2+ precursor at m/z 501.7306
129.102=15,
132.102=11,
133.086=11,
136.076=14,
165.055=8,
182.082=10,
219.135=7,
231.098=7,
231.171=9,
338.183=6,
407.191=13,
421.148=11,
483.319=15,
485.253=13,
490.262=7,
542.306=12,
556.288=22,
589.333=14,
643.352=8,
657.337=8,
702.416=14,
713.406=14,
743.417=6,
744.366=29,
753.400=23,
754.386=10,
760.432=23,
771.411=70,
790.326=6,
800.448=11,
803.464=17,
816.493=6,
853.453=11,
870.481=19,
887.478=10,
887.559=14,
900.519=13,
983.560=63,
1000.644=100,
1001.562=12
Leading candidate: EESTAFRY
Reliability: 99%
Could also be: -
Elemental formula: C44H63N11O16
Calculated mass: 1001.4454 Da
Precursor error: +1.2 ppm
Explained intensity: 16%
Bond coverage: 6 of 7
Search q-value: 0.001
Organism: Homo sapiens
Observed mass: 1001.447 Da
Order taken from the database: none
Fragment annotation: 136.076 imm(Y); 182.082 y1; 231.098 a2; 338.183 y2; 485.253 y3; 556.288 y4; 657.337 y5; 744.366 y6

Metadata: The origin of the sample is Homo sapiens. Sample preparation did not include digestion with a protease. Mass spectrometer used: Orbitrap Ascend.